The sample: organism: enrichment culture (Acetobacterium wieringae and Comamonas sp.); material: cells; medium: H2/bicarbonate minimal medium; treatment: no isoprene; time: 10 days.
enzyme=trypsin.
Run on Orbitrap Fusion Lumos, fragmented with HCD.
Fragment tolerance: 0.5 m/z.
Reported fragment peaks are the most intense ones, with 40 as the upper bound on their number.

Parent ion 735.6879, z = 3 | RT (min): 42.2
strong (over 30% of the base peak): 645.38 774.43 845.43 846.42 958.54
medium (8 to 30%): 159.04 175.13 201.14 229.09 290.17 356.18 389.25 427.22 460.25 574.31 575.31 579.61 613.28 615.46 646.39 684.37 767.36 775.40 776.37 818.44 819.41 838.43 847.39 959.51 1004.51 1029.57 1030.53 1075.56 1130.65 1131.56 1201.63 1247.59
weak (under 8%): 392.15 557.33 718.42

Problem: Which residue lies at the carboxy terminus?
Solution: It is arginine (R).

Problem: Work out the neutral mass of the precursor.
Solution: 2204.042 Da [(m/z − 1.00728) × 3].

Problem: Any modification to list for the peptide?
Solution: No reportable modification.

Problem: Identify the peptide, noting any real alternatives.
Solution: LDYPEEAWATAIAEANAVDR
How sure: 99%

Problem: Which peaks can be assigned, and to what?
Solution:
  175.13 y1
  290.17 y2
  389.25 y3
  460.25 y4
  574.31 y5
  645.38 y6
  774.43 y7
  845.43 y8
  958.54 y9
  1029.57 y10
  1130.65 y11
  1201.63 y12
  229.09 b2
  392.15 b3
  818.44 b7
  1004.51 b8
  1075.56 b9
  1247.59 b11
  615.46 b11-H2O^2+
  201.14 a2
  159.04 W immonium
  575.31 y5 M+1
  646.39 y6 M+1
  775.40 y7 M+1
  846.42 y8 M+1
  959.51 y9 M+1
  1030.53 y10 M+1
  1131.56 y11 M+1

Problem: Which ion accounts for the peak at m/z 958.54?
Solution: m/z 958.54 is labelled y9, which refers to the last 9 residues (IAEANAVDR), charge 1+.